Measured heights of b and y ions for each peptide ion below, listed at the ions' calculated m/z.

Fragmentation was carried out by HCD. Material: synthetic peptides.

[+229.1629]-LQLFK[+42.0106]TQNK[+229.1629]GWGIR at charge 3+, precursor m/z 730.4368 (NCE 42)
175.119 809 y_1
288.203 60 y_2
343.254 829 b_1
345.224 180 y_3
471.313 999 b_2
501.813 10 b_6(2+)
530.317 60 y_7(2+)
531.304 100 y_4
584.397 500 b_3
588.325 220 y_5
594.346 30 y_8(2+)
644.870 40 y_9(2+)
729.923 50 y_10(2+)
731.465 340 b_4
801.493 20 b_9(2+)
803.457 70 y_11(2+)
830.003 40 b_10(2+)
859.999 40 y_12(2+)
901.571 130 b_5
924.028 50 y_13(2+)
945.583 40 y_6
951.554 30 b_12(2+)
1002.619 50 b_6
1008.096 50 b_13(2+)
1059.626 60 y_7
1130.677 20 b_7
1187.685 50 y_8
1244.720 40 b_8
1288.732 100 y_9
1458.838 50 y_10
1605.906 20 y_11
1718.990 10 y_12

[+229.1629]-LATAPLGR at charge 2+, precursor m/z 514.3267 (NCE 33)
175.119 529 y_1
232.140 60 y_2
343.254 509 b_1
414.291 240 b_2
442.277 140 y_4
513.314 150 y_5
515.339 430 b_3
586.376 999 b_4
614.362 250 y_6
683.429 60 b_5
685.399 629 y_7
796.513 240 b_6
853.534 180 b_7

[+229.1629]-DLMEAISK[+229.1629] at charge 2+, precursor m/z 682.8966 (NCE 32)
345.197 999 b_1
376.276 410 y_1
458.281 679 b_2
463.308 949 y_2
576.392 470 y_3
589.322 559 b_3
647.429 739 y_4
718.364 849 b_4
776.472 549 y_5
789.401 819 b_5
902.485 539 b_6
907.512 460 y_6
989.518 190 b_7
1020.596 380 y_7

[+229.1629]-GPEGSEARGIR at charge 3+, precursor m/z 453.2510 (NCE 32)
175.119 440 y_1
286.685 999 y_5(2+)
287.192 410 b_1
288.203 30 y_2
345.224 130 y_3
423.233 440 y_8(2+)
513.287 270 b_3
535.775 90 b_9(2+)
536.281 240 y_10(2+)
570.308 160 b_4
592.317 230 b_10(2+)
657.341 130 b_5
786.383 380 b_6

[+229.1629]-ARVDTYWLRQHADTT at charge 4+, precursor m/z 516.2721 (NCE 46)
120.066 280 y_1
229.158 180 b_2(2+)
278.692 20 b_3(2+)
301.207 60 b_1
336.206 999 b_4(2+)
386.729 110 b_5(2+)
457.308 10 b_2
464.265 350 b_9(3+)
468.261 170 b_6(2+)
506.951 140 b_10(3+)
552.637 120 b_11(3+)
561.301 180 b_7(2+)
576.316 30 b_12(3+)
614.658 50 b_13(3+)
617.843 110 b_8(2+)
671.404 40 b_4
695.893 70 b_9(2+)
759.923 30 b_10(2+)
772.451 20 b_5
935.515 40 b_6
1121.594 30 b_7
1234.678 10 b_8

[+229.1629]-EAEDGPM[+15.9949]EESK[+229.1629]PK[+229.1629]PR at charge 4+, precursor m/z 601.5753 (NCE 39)
175.119 60 y_1
272.172 110 y_2
359.213 180 b_1
361.918 40 y_5(3+)
363.745 240 y_4(2+)
390.929 280 y_6(3+)
430.250 230 b_2
433.943 210 y_7(3+)
476.957 60 y_8(3+)
542.374 30 y_5(2+)
558.320 70 y_10(3+)
559.292 280 b_3
577.327 290 y_11(3+)
615.670 20 y_12(3+)
650.411 180 y_7(2+)
674.319 999 b_4
714.932 260 y_8(2+)
726.482 110 y_4
731.341 719 b_5
743.727 60 b_14(3+)
788.450 30 y_9(2+)
865.487 30 y_11(2+)

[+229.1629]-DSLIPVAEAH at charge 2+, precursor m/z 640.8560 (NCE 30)
156.077 819 y_1
227.114 360 y_2
345.197 50 b_1
356.156 80 y_3
427.194 100 y_4
432.229 30 b_2
526.262 20 y_5
545.313 260 b_3
623.315 150 y_6
658.397 999 b_4
755.450 30 b_5
854.518 150 b_6
925.556 110 b_7
1054.598 190 b_8
1125.635 220 b_9

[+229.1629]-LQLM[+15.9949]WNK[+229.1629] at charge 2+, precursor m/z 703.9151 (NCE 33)
343.254 999 b_1
376.276 370 y_1
471.313 809 b_2
490.319 350 y_2
584.397 529 b_3
676.398 579 y_3
731.432 150 b_4
823.433 120 y_4
936.517 70 y_5
1031.555 60 b_6
1064.576 140 y_6

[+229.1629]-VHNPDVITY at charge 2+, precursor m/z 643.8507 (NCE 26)
182.081 40 y_1
283.129 160 y_2
329.239 10 b_1
339.200 10 b_4(2+)
396.213 30 y_3
396.714 739 b_5(2+)
446.248 999 b_6(2+)
466.298 50 b_2
502.790 220 b_7(2+)
553.314 110 b_8(2+)
580.340 160 b_3
707.361 20 y_6
792.420 130 b_5
891.489 250 b_6
1004.573 180 b_7

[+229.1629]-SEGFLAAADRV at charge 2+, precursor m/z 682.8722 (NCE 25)
274.187 999 y_2
317.202 110 b_1
389.214 30 y_3
446.245 250 b_2
460.251 20 y_4
503.266 40 b_3
531.289 40 y_5
602.326 60 y_6
624.333 400 b_10(2+)
650.335 90 b_4
715.410 40 y_7
763.419 100 b_5
834.456 110 b_6
862.478 20 y_8
905.493 70 b_7
919.500 100 y_9
976.530 40 b_8
1048.542 30 y_10
1091.557 250 b_9

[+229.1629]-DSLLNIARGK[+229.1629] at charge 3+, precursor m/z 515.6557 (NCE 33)
295.203 40 y_3(2+)
330.721 80 y_4(2+)
345.197 400 b_1
376.276 190 y_1
387.263 110 y_5(2+)
432.229 200 b_2
433.297 999 y_2
444.285 80 y_6(2+)
500.827 100 y_7(2+)
545.313 809 b_3
556.835 280 b_8(2+)
585.346 60 b_9(2+)
589.398 30 y_3
600.885 729 y_9(2+)
658.397 889 b_4
772.440 819 b_5
885.524 60 b_6
887.562 30 y_6

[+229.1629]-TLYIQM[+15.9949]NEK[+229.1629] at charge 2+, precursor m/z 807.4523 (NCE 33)
331.218 714 b_1
376.276 571 y_1
444.302 856 b_2
505.318 143 y_2
607.365 999 b_3
619.361 285 y_3
720.449 714 b_4
848.508 428 b_5
894.455 143 y_5

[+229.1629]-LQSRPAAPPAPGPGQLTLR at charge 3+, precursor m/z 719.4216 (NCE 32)
175.119 350 y_1
343.254 150 b_1
357.727 350 b_4(2+)
392.737 150 y_7(2+)
441.772 100 b_6(2+)
469.775 699 y_9(2+)
471.313 50 b_2
477.290 549 b_7(2+)
525.817 350 b_8(2+)
574.343 200 b_9(2+)
602.346 899 y_12(2+)
609.861 999 b_10(2+)
658.388 50 b_11(2+)
686.899 200 b_12(2+)
687.415 200 y_6
784.468 100 y_7
827.965 150 b_15(2+)
841.489 100 y_8
884.507 50 b_16(2+)
907.505 100 y_18(2+)
935.031 50 b_17(2+)
938.542 300 y_9
953.573 100 b_7
1106.632 100 y_11
1203.684 100 y_12
1218.716 100 b_10